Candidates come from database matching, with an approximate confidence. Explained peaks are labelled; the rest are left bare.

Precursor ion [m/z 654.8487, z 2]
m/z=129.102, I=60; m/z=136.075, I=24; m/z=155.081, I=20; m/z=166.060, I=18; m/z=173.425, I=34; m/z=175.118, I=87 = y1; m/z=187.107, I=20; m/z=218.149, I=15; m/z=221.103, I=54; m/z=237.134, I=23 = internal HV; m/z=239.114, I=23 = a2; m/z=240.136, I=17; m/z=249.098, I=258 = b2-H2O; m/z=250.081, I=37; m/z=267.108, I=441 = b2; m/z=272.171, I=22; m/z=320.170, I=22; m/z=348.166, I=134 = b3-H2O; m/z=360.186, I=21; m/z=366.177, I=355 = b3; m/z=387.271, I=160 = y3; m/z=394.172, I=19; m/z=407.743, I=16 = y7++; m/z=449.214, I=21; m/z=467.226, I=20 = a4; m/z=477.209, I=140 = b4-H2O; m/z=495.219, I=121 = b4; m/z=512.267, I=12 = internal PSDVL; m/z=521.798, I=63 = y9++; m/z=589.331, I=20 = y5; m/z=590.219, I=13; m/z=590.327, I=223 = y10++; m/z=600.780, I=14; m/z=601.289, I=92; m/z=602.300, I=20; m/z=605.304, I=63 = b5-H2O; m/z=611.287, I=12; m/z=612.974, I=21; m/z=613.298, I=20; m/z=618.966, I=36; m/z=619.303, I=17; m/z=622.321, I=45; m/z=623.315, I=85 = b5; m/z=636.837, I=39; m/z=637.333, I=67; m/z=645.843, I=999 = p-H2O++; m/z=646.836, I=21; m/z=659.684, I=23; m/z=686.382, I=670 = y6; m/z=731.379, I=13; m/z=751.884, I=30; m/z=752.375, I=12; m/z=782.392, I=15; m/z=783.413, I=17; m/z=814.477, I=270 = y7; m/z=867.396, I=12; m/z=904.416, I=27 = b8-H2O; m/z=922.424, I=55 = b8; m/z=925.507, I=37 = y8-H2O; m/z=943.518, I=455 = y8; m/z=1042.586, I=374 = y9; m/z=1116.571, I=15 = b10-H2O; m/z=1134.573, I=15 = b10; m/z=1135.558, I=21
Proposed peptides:
* EHVEKPSDVLR, probability 99%
PTMs: none; Formula: C56H93N17O19; Error: -0.4 ppm; Cleavages seen: 8 of 10; Order not shown by the fragments: S7-D8, V9-L10

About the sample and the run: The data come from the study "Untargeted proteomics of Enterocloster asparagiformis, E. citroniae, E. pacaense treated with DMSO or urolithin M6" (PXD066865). Experimental condition: material: cell lysate; treatment: vehicle (DMSO); time: 4 h. The protein sample was treated with trypsin for digestion. MS/MS acquired on Orbitrap Fusion.